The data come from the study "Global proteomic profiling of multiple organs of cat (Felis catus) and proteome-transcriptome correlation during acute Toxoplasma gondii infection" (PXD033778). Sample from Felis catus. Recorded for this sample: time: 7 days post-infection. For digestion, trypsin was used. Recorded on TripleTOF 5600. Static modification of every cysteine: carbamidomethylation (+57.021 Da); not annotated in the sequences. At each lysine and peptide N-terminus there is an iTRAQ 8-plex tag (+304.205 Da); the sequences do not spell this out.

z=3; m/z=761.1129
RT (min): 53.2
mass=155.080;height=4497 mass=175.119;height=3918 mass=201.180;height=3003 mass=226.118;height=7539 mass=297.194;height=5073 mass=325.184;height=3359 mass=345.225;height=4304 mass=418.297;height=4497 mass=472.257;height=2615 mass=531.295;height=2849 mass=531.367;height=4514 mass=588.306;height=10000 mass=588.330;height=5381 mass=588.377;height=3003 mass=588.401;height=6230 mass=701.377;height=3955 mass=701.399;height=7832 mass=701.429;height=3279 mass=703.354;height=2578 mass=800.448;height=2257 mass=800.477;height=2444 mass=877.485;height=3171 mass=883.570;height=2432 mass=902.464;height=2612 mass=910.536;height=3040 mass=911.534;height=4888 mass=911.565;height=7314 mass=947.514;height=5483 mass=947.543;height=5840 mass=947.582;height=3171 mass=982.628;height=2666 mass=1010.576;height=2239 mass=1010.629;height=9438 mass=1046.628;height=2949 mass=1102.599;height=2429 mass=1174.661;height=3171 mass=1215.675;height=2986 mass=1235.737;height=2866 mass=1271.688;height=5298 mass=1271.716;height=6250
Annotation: 175.119 -> y1; 226.118 -> int. PGA; 345.225 -> y3; 418.297 -> b1; 472.257 -> int. PGAVF; 531.295 -> y5; 588.306 -> y6; 588.401 -> b3; 701.399 -> y7; 800.448 -> y8; 911.565 -> b6; 947.543 -> y9; 982.628 -> a7; 1010.629 -> b7; 1174.661 -> y12; 1235.737 -> b10; 1271.716 -> y13
Call: LLGPPEVPGAVFVLGGEGLR, 99%
PTMs: only the fixed ones | Monoisotopic mass: 2280.3149 Da | Error: +0.9 ppm | Intensity explained: 52% | Bond coverage: 13 of 19 | Protein match: Pyridoxal phosphatase (PDXP, A0ABI8A1X9) | Protein positions: 100-119 | Neutral mass: 2280.317 Da